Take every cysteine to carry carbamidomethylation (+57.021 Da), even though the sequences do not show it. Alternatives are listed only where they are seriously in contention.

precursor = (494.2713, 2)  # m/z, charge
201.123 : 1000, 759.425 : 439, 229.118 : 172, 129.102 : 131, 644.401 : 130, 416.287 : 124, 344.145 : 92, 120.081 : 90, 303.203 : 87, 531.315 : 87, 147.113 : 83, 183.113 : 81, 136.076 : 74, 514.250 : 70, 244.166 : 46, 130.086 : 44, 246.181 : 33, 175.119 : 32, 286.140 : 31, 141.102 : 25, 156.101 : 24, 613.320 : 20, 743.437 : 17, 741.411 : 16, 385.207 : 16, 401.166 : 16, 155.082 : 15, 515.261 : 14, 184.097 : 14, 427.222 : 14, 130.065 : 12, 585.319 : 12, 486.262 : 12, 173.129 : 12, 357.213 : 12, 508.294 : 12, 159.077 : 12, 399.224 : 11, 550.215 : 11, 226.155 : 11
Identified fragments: [(201.12, "a2"), (759.43, "y7"), (229.12, "b2"), (129.10, "y1-18"), (644.40, "y6"), (416.29, "y4"), (344.15, "b3"), (303.20, "y3"), (531.32, "y5"), (147.11, "y1"), (130.09, "y1-17"), (246.18, "y2"), (286.14, "DLG internal"), (741.41, "y7-18"), (385.21, "DLGV internal"), (399.22, "LDLG internal")]
Likeliest peptide: DLDLDLGVK, 99%
Chemical formula: C43H74N10O16
Monoisotopic mass: 986.5284 Da
Precursor mass error: -0.4 ppm
Residues whose order the peaks leave open: D1-L2

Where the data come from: The sample is from Dicentrarchus labrax. Sample details: material: blood serum. Digest: trypsin. The measurements were made on Orbitrap Exploris 480.